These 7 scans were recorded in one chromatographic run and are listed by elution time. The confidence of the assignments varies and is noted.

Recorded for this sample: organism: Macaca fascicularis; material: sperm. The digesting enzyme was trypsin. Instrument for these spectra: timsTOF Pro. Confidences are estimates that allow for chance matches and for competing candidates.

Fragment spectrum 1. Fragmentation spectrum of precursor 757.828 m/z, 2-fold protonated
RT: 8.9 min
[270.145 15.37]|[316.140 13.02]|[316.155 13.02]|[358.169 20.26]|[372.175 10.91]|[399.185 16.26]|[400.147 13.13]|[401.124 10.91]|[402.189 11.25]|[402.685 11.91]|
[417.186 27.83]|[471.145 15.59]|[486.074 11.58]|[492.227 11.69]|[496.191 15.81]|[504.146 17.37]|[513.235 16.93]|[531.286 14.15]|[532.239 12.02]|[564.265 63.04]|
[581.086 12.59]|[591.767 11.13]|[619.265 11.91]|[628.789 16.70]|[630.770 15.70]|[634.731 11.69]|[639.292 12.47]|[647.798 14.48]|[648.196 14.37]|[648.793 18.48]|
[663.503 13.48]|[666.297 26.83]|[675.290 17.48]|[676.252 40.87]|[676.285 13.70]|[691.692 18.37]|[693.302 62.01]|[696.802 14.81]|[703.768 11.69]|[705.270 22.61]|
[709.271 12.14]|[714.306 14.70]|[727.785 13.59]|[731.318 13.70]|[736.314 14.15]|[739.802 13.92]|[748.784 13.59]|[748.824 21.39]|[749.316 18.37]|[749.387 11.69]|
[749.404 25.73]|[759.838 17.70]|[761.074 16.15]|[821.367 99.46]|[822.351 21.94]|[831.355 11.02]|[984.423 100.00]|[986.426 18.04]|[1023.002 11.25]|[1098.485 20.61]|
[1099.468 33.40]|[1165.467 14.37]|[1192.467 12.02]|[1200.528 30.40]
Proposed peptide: SN[+0.9840]LTNYQESNTSR - probable
Order taken from the database: N2-L3, S9-R13
Identified fragments:
[270.145 15.37] <n/a>|[316.140 13.02] <n/a>|[316.155 13.02] <b3>|[358.169 20.26] <n/a>|[372.175 10.91] <n/a>|[399.185 16.26] <b4-H2O>|[400.147 13.13] <n/a>|[401.124 10.91] <n/a>|[402.189 11.25] <y7-H2O^2>|[402.685 11.91] <n/a>|
[417.186 27.83] <b4>|[471.145 15.59] <n/a>|[486.074 11.58] <n/a>|[492.227 11.69] <n/a>|[496.191 15.81] <n/a>|[504.146 17.37] <n/a>|[513.235 16.93] <b5-H2O>|[531.286 14.15] <n/a>|[532.239 12.02] <n/a>|[564.265 63.04] <y5>|
[581.086 12.59] <n/a>|[591.767 11.13] <n/a>|[619.265 11.91] <n/a>|[628.789 16.70] <n/a>|[630.770 15.70] <n/a>|[634.731 11.69] <n/a>|[639.292 12.47] <n/a>|[647.798 14.48] <y11-H2O^2>|[648.196 14.37] <n/a>|[648.793 18.48] <n/a>|
[663.503 13.48] <n/a>|[666.297 26.83] <n/a>|[675.290 17.48] <y6-H2O>|[676.252 40.87] <n/a>|[676.285 13.70] <b6-H2O>|[691.692 18.37] <n/a>|[693.302 62.01] <y6>|[696.802 14.81] <n/a>|[703.768 11.69] <n/a>|[705.270 22.61] <n/a>|
[709.271 12.14] <n/a>|[714.306 14.70] <y12^2>|[727.785 13.59] <n/a>|[731.318 13.70] <n/a>|[736.314 14.15] <n/a>|[739.802 13.92] <n/a>|[748.784 13.59] <n/a>|[748.824 21.39] <precursor-H2O^2>|[749.316 18.37] <precursor-NH3^2>|[749.387 11.69] <n/a>|
[749.404 25.73] <n/a>|[759.838 17.70] <n/a>|[761.074 16.15] <n/a>|[821.367 99.46] <y7>|[822.351 21.94] <b7>|[831.355 11.02] <n/a>|[984.423 100.00] <y8>|[986.426 18.04] <n/a>|[1023.002 11.25] <n/a>|[1098.485 20.61] <y9>|
[1099.468 33.40] <n/a>|[1165.467 14.37] <n/a>|[1192.467 12.02] <n/a>|[1200.528 30.40] <n/a>

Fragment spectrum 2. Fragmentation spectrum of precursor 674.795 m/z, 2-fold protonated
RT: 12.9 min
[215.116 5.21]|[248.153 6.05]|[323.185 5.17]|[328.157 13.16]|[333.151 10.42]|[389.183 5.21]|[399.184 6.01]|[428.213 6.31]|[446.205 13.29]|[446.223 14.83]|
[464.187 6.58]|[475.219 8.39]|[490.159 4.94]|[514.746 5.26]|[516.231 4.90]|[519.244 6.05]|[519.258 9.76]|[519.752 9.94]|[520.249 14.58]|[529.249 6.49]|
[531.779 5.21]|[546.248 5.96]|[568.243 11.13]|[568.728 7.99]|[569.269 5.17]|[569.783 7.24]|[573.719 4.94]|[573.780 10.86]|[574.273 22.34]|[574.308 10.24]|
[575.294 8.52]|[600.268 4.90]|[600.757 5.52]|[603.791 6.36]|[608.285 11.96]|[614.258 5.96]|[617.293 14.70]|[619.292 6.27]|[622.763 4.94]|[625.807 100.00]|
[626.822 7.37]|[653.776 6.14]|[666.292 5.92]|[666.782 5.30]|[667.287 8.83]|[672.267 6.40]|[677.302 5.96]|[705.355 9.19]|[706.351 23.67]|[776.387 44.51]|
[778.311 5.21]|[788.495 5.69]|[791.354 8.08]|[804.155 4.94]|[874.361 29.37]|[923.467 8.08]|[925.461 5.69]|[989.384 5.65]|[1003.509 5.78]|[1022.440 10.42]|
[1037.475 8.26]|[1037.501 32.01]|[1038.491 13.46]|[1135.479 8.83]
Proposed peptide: NVNFAMKS[+79.9663]ETK - likely; or NVNFAMKSET[+79.9663]K - unlikely
Positional isomers that this scan does not fully resolve.
Identified fragments (first sequence):
[215.116 5.21] <n/a>|[248.153 6.05] <n/a>|[323.185 5.17] <n/a>|[328.157 13.16] <b3>|[333.151 10.42] <int(NFA)>|[389.183 5.21] <n/a>|[399.184 6.01] <n/a>|[428.213 6.31] <n/a>|[446.205 13.29] <n/a>|[446.223 14.83] <y4-H3PO4>|
[464.187 6.58] <n/a>|[475.219 8.39] <b4>|[490.159 4.94] <n/a>|[514.746 5.26] <n/a>|[516.231 4.90] <n/a>|[519.244 6.05] <n/a>|[519.258 9.76] <y9-H3PO4^2>|[519.752 9.94] <n/a>|[520.249 14.58] <n/a>|[529.249 6.49] <n/a>|
[531.779 5.21] <n/a>|[546.248 5.96] <n/a>|[568.243 11.13] <y9^2>|[568.728 7.99] <n/a>|[569.269 5.17] <n/a>|[569.783 7.24] <n/a>|[573.719 4.94] <n/a>|[573.780 10.86] <n/a>|[574.273 22.34] <n/a>|[574.308 10.24] <y5-H3PO4>|
[575.294 8.52] <n/a>|[600.268 4.90] <n/a>|[600.757 5.52] <n/a>|[603.791 6.36] <n/a>|[608.285 11.96] <n/a>|[614.258 5.96] <n/a>|[617.293 14.70] <n/a>|[619.292 6.27] <n/a>|[622.763 4.94] <n/a>|[625.807 100.00] <precursor-H3PO4^2>|
[626.822 7.37] <n/a>|[653.776 6.14] <n/a>|[666.292 5.92] <precursor-NH3^2>|[666.782 5.30] <n/a>|[667.287 8.83] <n/a>|[672.267 6.40] <n/a>|[677.302 5.96] <b6>|[705.355 9.19] <y6-H3PO4>|[706.351 23.67] <n/a>|[776.387 44.51] <y7-H3PO4>|
[778.311 5.21] <n/a>|[788.495 5.69] <n/a>|[791.354 8.08] <n/a>|[804.155 4.94] <n/a>|[874.361 29.37] <y7>|[923.467 8.08] <y8-H3PO4>|[925.461 5.69] <n/a>|[989.384 5.65] <n/a>|[1003.509 5.78] <n/a>|[1022.440 10.42] <n/a>|
[1037.475 8.26] <n/a>|[1037.501 32.01] <y9-H3PO4>|[1038.491 13.46] <n/a>|[1135.479 8.83] <y9>

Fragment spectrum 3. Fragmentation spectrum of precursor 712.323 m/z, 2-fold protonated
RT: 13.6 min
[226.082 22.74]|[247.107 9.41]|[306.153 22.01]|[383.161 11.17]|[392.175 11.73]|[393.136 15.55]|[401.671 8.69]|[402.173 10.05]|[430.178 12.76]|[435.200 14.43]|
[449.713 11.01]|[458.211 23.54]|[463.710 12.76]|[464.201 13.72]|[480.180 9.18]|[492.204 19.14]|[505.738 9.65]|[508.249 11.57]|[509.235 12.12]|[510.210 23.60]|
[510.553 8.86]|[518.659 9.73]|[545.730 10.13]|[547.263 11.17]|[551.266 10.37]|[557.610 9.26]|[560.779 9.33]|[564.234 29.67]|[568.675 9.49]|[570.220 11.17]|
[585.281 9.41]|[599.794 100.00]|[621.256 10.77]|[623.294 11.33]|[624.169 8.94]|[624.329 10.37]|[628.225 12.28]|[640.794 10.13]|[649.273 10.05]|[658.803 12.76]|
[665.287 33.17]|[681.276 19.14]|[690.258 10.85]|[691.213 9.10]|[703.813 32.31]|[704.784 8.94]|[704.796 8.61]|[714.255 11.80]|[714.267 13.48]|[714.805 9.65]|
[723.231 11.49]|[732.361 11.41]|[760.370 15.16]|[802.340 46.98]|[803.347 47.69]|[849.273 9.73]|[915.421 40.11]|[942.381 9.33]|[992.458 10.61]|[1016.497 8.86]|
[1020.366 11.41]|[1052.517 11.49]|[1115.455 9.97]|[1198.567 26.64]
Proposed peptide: QD[-18.0106]PSVLHTEEMR - probable
Order taken from the database: Q1-D2, S4-V5, M11-R12
Identified fragments:
[226.082 22.74] <b2>|[247.107 9.41] <n/a>|[306.153 22.01] <y2>|[383.161 11.17] <n/a>|[392.175 11.73] <n/a>|[393.136 15.55] <b4-NH3>|[401.671 8.69] <y6^2>|[402.173 10.05] <n/a>|[430.178 12.76] <n/a>|[435.200 14.43] <y3>|
[449.713 11.01] <y7-NH3^2>|[458.211 23.54] <y7^2>|[463.710 12.76] <n/a>|[464.201 13.72] <n/a>|[480.180 9.18] <n/a>|[492.204 19.14] <b5-NH3>|[505.738 9.65] <n/a>|[508.249 11.57] <n/a>|[509.235 12.12] <b5>|[510.210 23.60] <n/a>|
[510.553 8.86] <n/a>|[518.659 9.73] <n/a>|[545.730 10.13] <n/a>|[547.263 11.17] <n/a>|[551.266 10.37] <y9^2>|[557.610 9.26] <n/a>|[560.779 9.33] <n/a>|[564.234 29.67] <y4>|[568.675 9.49] <n/a>|[570.220 11.17] <n/a>|
[585.281 9.41] <n/a>|[599.794 100.00] <y10^2>|[621.256 10.77] <n/a>|[623.294 11.33] <n/a>|[624.169 8.94] <n/a>|[624.329 10.37] <n/a>|[628.225 12.28] <n/a>|[640.794 10.13] <n/a>|[649.273 10.05] <n/a>|[658.803 12.76] <n/a>|
[665.287 33.17] <y5>|[681.276 19.14] <n/a>|[690.258 10.85] <n/a>|[691.213 9.10] <n/a>|[703.813 32.31] <precursor-NH3^2>|[704.784 8.94] <n/a>|[704.796 8.61] <n/a>|[714.255 11.80] <n/a>|[714.267 13.48] <n/a>|[714.805 9.65] <n/a>|
[723.231 11.49] <n/a>|[732.361 11.41] <n/a>|[760.370 15.16] <n/a>|[802.340 46.98] <y6>|[803.347 47.69] <y6 13C>|[849.273 9.73] <n/a>|[915.421 40.11] <y7>|[942.381 9.33] <n/a>|[992.458 10.61] <n/a>|[1016.497 8.86] <n/a>|
[1020.366 11.41] <n/a>|[1052.517 11.49] <n/a>|[1115.455 9.97] <n/a>|[1198.567 26.64] <y10>

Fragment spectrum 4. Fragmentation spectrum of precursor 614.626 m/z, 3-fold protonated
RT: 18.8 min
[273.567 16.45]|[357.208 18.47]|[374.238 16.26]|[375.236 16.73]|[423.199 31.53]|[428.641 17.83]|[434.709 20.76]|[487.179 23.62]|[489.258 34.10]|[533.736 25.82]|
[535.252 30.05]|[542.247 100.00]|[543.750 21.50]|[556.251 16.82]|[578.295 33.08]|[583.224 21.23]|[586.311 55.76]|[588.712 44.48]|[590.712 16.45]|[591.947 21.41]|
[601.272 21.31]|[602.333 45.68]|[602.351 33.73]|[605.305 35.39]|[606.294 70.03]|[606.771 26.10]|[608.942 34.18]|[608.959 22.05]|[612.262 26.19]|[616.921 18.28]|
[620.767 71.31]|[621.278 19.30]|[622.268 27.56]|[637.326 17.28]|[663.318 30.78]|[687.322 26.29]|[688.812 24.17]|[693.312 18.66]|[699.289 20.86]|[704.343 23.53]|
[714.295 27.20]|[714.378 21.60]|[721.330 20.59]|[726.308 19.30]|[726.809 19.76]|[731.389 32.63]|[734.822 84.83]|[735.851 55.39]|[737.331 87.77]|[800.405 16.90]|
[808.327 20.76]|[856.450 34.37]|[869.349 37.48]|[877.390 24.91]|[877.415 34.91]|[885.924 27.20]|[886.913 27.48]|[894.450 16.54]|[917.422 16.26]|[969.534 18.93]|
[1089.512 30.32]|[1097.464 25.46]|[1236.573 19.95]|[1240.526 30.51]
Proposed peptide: AGDKPHMQT[-18.0106]YEIDLNK - probable
Order taken from the database: G2-K4, Q8-T9, L14-K16
Identified fragments:
[273.567 16.45] <n/a>|[357.208 18.47] <y3-NH3>|[374.238 16.26] <y3>|[375.236 16.73] <n/a>|[423.199 31.53] <n/a>|[428.641 17.83] <n/a>|[434.709 20.76] <n/a>|[487.179 23.62] <n/a>|[489.258 34.10] <y4>|[533.736 25.82] <n/a>|
[535.252 30.05] <n/a>|[542.247 100.00] <n/a>|[543.750 21.50] <n/a>|[556.251 16.82] <b10^2>|[578.295 33.08] <a6>|[583.224 21.23] <n/a>|[586.311 55.76] <n/a>|[588.712 44.48] <n/a>|[590.712 16.45] <n/a>|[591.947 21.41] <n/a>|
[601.272 21.31] <n/a>|[602.333 45.68] <n/a>|[602.351 33.73] <y5>|[605.305 35.39] <n/a>|[606.294 70.03] <b6>|[606.771 26.10] <n/a>|[608.942 34.18] <n/a>|[608.959 22.05] <precursor-NH3^3>|[612.262 26.19] <b11-NH3^2>|[616.921 18.28] <n/a>|
[620.767 71.31] <b11^2>|[621.278 19.30] <n/a>|[622.268 27.56] <n/a>|[637.326 17.28] <n/a>|[663.318 30.78] <n/a>|[687.322 26.29] <y11^2>|[688.812 24.17] <n/a>|[693.312 18.66] <n/a>|[699.289 20.86] <n/a>|[704.343 23.53] <n/a>|
[714.295 27.20] <n/a>|[714.378 21.60] <n/a>|[721.330 20.59] <n/a>|[726.308 19.30] <b13-NH3^2>|[726.809 19.76] <b13-NH3^2 13C>|[731.389 32.63] <y6>|[734.822 84.83] <b13^2>|[735.851 55.39] <y12^2>|[737.331 87.77] <b7>|[800.405 16.90] <n/a>|
[808.327 20.76] <n/a>|[856.450 34.37] <n/a>|[869.349 37.48] <n/a>|[877.390 24.91] <n/a>|[877.415 34.91] <y7-NH3>|[885.924 27.20] <y15^2>|[886.913 27.48] <n/a>|[894.450 16.54] <y7>|[917.422 16.26] <n/a>|[969.534 18.93] <n/a>|
[1089.512 30.32] <n/a>|[1097.464 25.46] <n/a>|[1236.573 19.95] <y10>|[1240.526 30.51] <b11>

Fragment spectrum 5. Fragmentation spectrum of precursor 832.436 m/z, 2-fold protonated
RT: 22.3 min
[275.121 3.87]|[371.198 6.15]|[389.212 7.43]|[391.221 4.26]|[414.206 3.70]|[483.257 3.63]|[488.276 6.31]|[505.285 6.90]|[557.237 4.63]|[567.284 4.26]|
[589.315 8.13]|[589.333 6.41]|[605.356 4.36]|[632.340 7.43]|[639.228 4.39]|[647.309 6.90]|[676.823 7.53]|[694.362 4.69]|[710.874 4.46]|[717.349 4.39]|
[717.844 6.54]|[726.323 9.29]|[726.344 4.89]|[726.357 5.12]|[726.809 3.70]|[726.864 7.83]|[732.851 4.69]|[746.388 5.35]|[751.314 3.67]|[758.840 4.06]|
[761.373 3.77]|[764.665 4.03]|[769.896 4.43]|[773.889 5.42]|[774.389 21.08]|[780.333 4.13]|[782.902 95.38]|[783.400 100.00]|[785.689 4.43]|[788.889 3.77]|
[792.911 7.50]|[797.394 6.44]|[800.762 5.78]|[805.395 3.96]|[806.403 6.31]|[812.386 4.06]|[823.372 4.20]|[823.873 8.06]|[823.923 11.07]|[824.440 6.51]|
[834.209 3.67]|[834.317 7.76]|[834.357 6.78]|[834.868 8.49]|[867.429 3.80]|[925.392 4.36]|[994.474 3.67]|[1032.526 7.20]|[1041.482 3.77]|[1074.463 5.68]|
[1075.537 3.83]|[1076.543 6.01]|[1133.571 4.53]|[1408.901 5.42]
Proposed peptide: VIVS[-18.0106]NHNLTDTVQNK - probable
Order taken from the database: S4-H6, T9-D10, Q13-K15
Identified fragments:
[275.121 3.87] <n/a>|[371.198 6.15] <y3-H2O>|[389.212 7.43] <y3>|[391.221 4.26] <n/a>|[414.206 3.70] <n/a>|[483.257 3.63] <n/a>|[488.276 6.31] <y4>|[505.285 6.90] <n/a>|[557.237 4.63] <n/a>|[567.284 4.26] <n/a>|
[589.315 8.13] <n/a>|[589.333 6.41] <y5>|[605.356 4.36] <n/a>|[632.340 7.43] <b6>|[639.228 4.39] <n/a>|[647.309 6.90] <n/a>|[676.823 7.53] <y12^2>|[694.362 4.69] <n/a>|[710.874 4.46] <n/a>|[717.349 4.39] <y13-H2O^2>|
[717.844 6.54] <y13-NH3^2>|[726.323 9.29] <n/a>|[726.344 4.89] <n/a>|[726.357 5.12] <y13^2>|[726.809 3.70] <n/a>|[726.864 7.83] <y13^2 13C>|[732.851 4.69] <n/a>|[746.388 5.35] <b7>|[751.314 3.67] <n/a>|[758.840 4.06] <n/a>|
[761.373 3.77] <n/a>|[764.665 4.03] <n/a>|[769.896 4.43] <n/a>|[773.889 5.42] <y14-H2O^2>|[774.389 21.08] <y14-NH3^2>|[780.333 4.13] <n/a>|[782.902 95.38] <y14^2>|[783.400 100.00] <y14^2 13C>|[785.689 4.43] <n/a>|[788.889 3.77] <n/a>|
[792.911 7.50] <n/a>|[797.394 6.44] <n/a>|[800.762 5.78] <n/a>|[805.395 3.96] <y7>|[806.403 6.31] <n/a>|[812.386 4.06] <n/a>|[823.372 4.20] <n/a>|[823.873 8.06] <n/a>|[823.923 11.07] <precursor-NH3^2>|[824.440 6.51] <n/a>|
[834.209 3.67] <n/a>|[834.317 7.76] <n/a>|[834.357 6.78] <n/a>|[834.868 8.49] <n/a>|[867.429 3.80] <n/a>|[925.392 4.36] <n/a>|[994.474 3.67] <n/a>|[1032.526 7.20] <y9>|[1041.482 3.77] <n/a>|[1074.463 5.68] <n/a>|
[1075.537 3.83] <b10>|[1076.543 6.01] <n/a>|[1133.571 4.53] <n/a>|[1408.901 5.42] <n/a>

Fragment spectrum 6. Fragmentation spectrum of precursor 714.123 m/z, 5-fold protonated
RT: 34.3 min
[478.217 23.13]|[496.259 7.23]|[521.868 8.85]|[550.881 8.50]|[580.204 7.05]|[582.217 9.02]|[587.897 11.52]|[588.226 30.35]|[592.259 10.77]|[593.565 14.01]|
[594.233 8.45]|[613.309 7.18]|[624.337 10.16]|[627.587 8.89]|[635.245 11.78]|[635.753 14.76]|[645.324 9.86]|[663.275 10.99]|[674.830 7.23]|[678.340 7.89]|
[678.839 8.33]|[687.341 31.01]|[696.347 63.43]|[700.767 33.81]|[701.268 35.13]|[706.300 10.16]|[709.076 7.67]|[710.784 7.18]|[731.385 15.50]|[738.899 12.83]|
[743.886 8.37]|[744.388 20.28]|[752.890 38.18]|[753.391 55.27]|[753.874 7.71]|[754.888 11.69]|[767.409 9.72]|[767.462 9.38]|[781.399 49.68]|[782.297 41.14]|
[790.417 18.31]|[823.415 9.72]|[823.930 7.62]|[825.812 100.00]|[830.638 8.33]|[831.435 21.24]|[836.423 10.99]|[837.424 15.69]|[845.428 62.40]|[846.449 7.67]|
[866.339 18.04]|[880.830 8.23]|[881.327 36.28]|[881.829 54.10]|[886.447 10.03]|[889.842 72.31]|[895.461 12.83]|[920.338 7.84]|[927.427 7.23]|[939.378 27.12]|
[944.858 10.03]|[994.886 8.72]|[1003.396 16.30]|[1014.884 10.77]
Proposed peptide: ENAHDK[+43.0058]IRPISSIGQVQSYMEHHC[+57.0215]NNSTDR - unlikely; or [+43.0058]-ENAHDKIRPISSIGQVQSYMEHHC[+57.0215]NNSTDR - unlikely
Positional isomers that this scan does not fully resolve.
Identified fragments (first sequence):
[478.217 23.13] <y4>|[496.259 7.23] <n/a>|[521.868 8.85] <y12^3>|[550.881 8.50] <y13^3>|[580.204 7.05] <n/a>|[582.217 9.02] <n/a>|[587.897 11.52] <n/a>|[588.226 30.35] <n/a>|[592.259 10.77] <y5>|[593.565 14.01] <y14^3>|
[594.233 8.45] <n/a>|[613.309 7.18] <n/a>|[624.337 10.16] <n/a>|[627.587 8.89] <n/a>|[635.245 11.78] <y10^2>|[635.753 14.76] <n/a>|[645.324 9.86] <n/a>|[663.275 10.99] <n/a>|[674.830 7.23] <n/a>|[678.340 7.89] <n/a>|
[678.839 8.33] <n/a>|[687.341 31.01] <b12-H2O^2>|[696.347 63.43] <b12^2>|[700.767 33.81] <y11^2>|[701.268 35.13] <y11^2 13C>|[706.300 10.16] <y6>|[709.076 7.67] <n/a>|[710.784 7.18] <n/a>|[731.385 15.50] <n/a>|[738.899 12.83] <n/a>|
[743.886 8.37] <b13-H2O^2>|[744.388 20.28] <n/a>|[752.890 38.18] <b13^2>|[753.391 55.27] <b13^2 13C>|[753.874 7.71] <n/a>|[754.888 11.69] <n/a>|[767.409 9.72] <n/a>|[767.462 9.38] <n/a>|[781.399 49.68] <b14^2>|[782.297 41.14] <y12^2>|
[790.417 18.31] <n/a>|[823.415 9.72] <n/a>|[823.930 7.62] <n/a>|[825.812 100.00] <y13^2>|[830.638 8.33] <n/a>|[831.435 21.24] <n/a>|[836.423 10.99] <b15-H2O^2>|[837.424 15.69] <n/a>|[845.428 62.40] <b15^2>|[846.449 7.67] <n/a>|
[866.339 18.04] <y7>|[880.830 8.23] <y14-H2O^2>|[881.327 36.28] <y14-NH3^2>|[881.829 54.10] <y14-NH3^2 13C>|[886.447 10.03] <b16-NH3^2>|[889.842 72.31] <y14^2>|[895.461 12.83] <n/a>|[920.338 7.84] <n/a>|[927.427 7.23] <n/a>|[939.378 27.12] <y15^2>|
[944.858 10.03] <n/a>|[994.886 8.72] <y16-NH3^2>|[1003.396 16.30] <y8>|[1014.884 10.77] <n/a>

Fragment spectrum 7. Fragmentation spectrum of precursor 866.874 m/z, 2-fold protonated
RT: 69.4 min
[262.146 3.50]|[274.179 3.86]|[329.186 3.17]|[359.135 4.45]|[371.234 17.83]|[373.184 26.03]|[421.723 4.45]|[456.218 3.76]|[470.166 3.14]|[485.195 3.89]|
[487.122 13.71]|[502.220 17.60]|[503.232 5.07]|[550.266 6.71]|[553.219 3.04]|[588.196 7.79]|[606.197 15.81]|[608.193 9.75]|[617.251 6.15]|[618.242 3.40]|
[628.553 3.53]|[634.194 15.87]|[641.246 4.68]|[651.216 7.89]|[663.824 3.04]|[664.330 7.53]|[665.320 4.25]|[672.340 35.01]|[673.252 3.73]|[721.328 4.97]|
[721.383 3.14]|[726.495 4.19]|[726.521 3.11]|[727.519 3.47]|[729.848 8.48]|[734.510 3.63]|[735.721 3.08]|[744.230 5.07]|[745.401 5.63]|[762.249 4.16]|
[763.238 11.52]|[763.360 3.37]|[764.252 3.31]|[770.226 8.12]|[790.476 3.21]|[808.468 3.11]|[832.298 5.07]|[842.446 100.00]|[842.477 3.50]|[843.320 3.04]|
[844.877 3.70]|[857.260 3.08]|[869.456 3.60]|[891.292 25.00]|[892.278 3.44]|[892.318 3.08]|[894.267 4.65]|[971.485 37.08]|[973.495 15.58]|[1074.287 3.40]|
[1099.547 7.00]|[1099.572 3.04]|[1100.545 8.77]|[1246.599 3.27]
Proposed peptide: C[+39.9949]MDPFQEPC[+57.0215]TLPVR - likely
Identified fragments:
[262.146 3.50] <n/a>|[274.179 3.86] <n/a>|[329.186 3.17] <n/a>|[359.135 4.45] <int(PC[+57.0215]T)>|[371.234 17.83] <y3>|[373.184 26.03] <int(PFQ)>|[421.723 4.45] <y7^2>|[456.218 3.76] <n/a>|[470.166 3.14] <n/a>|[485.195 3.89] <n/a>|
[487.122 13.71] <b4>|[502.220 17.60] <n/a>|[503.232 5.07] <n/a>|[550.266 6.71] <n/a>|[553.219 3.04] <n/a>|[588.196 7.79] <n/a>|[606.197 15.81] <a5>|[608.193 9.75] <n/a>|[617.251 6.15] <n/a>|[618.242 3.40] <n/a>|
[628.553 3.53] <n/a>|[634.194 15.87] <b5>|[641.246 4.68] <n/a>|[651.216 7.89] <n/a>|[663.824 3.04] <y11-NH3^2>|[664.330 7.53] <n/a>|[665.320 4.25] <n/a>|[672.340 35.01] <y11^2>|[673.252 3.73] <n/a>|[721.328 4.97] <y12-NH3^2>|
[721.383 3.14] <n/a>|[726.495 4.19] <n/a>|[726.521 3.11] <n/a>|[727.519 3.47] <n/a>|[729.848 8.48] <y12^2>|[734.510 3.63] <n/a>|[735.721 3.08] <n/a>|[744.230 5.07] <b6-H2O>|[745.401 5.63] <y6>|[762.249 4.16] <b6>|
[763.238 11.52] <n/a>|[763.360 3.37] <n/a>|[764.252 3.31] <n/a>|[770.226 8.12] <n/a>|[790.476 3.21] <n/a>|[808.468 3.11] <n/a>|[832.298 5.07] <n/a>|[842.446 100.00] <y7>|[842.477 3.50] <n/a>|[843.320 3.04] <n/a>|
[844.877 3.70] <n/a>|[857.260 3.08] <n/a>|[869.456 3.60] <n/a>|[891.292 25.00] <b7>|[892.278 3.44] <n/a>|[892.318 3.08] <n/a>|[894.267 4.65] <n/a>|[971.485 37.08] <y8>|[973.495 15.58] <n/a>|[1074.287 3.40] <n/a>|
[1099.547 7.00] <y9>|[1099.572 3.04] <n/a>|[1100.545 8.77] <y9 13C>|[1246.599 3.27] <y10>